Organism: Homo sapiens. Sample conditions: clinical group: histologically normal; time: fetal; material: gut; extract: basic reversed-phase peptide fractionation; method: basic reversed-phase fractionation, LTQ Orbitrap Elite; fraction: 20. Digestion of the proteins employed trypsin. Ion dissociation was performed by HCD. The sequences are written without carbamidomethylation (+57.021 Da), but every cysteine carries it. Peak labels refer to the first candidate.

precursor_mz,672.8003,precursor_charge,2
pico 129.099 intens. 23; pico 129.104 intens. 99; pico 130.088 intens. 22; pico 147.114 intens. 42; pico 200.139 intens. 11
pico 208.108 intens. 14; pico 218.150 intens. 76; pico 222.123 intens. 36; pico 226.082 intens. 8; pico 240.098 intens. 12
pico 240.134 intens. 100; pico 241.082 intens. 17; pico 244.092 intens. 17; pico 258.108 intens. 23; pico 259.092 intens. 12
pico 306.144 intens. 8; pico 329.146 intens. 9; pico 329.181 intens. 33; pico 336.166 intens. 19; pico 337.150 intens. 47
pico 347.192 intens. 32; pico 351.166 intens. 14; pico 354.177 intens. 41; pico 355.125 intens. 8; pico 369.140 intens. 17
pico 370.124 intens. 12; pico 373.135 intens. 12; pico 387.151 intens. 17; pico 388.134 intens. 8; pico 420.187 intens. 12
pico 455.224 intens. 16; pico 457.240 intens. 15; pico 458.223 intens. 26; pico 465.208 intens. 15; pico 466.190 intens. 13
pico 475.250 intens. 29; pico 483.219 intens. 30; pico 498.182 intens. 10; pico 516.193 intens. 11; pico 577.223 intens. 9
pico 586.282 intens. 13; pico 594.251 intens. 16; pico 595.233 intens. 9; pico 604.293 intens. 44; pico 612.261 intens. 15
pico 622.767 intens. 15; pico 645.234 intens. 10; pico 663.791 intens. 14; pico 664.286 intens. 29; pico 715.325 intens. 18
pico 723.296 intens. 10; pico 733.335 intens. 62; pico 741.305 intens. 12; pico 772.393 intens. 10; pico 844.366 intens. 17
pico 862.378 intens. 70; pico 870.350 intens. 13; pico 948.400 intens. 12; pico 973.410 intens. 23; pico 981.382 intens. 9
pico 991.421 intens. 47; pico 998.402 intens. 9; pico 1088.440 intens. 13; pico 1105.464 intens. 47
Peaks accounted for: 147.114 y1 +K; 218.150 y2 +A; 347.192 y3 +E; 475.250 y4 +Q; 604.293 y5 +E; 733.335 y6 +E; 862.378 y7 +E; 991.421 y8 +E; 1105.464 y9 +N; 240.134 b2 +[Gln->pyro-Glu]-QK; 354.177 b3 +N; 483.219 b4 +E; 612.261 b5 +E; 741.305 b6 +E; 870.350 b7 +E; 998.402 b8 +Q; 129.104 y1-H2O; 130.088 y1-NH3; 200.139 y2-H2O; 329.181 y3-H2O; 457.240 y4-H2O; 458.223 y4-NH3; 586.282 y5-H2O; 715.325 y6-H2O; 844.366 y7-H2O; 973.410 y8-H2O; 1088.440 y9-NH3; 222.123 b2-H2O; 336.166 b3-H2O; 337.150 b3-NH3; 465.208 b4-H2O; 466.190 b4-NH3; 594.251 b5-H2O; 595.233 b5-NH3; 723.296 b6-H2O; 981.382 b8-NH3; 455.224 a4; 663.791 precursor-H2O++; 664.286 precursor-NH3++; 226.082 int. NE-H2O; 240.098 int. EQ-H2O; 241.082 int. EE-H2O; 244.092 int. NE; 258.108 int. EQ; 259.092 int. EE; 329.146 int. QEA; 355.125 int. NEE-H2O; 369.140 int. EEQ-H2O; 370.124 int. EEE-H2O; 373.135 int. NEE; 387.151 int. EEQ; 388.134 int. EEE; 516.193 int. EEEQ
Likeliest peptide: [Gln->pyro-Glu]-QKNEEEEQEAK [0.99]
Chemical formula: C54H85N15O25 | Theoretical neutral mass: 1343.5841 Da | Share of listed intensity explained: 91%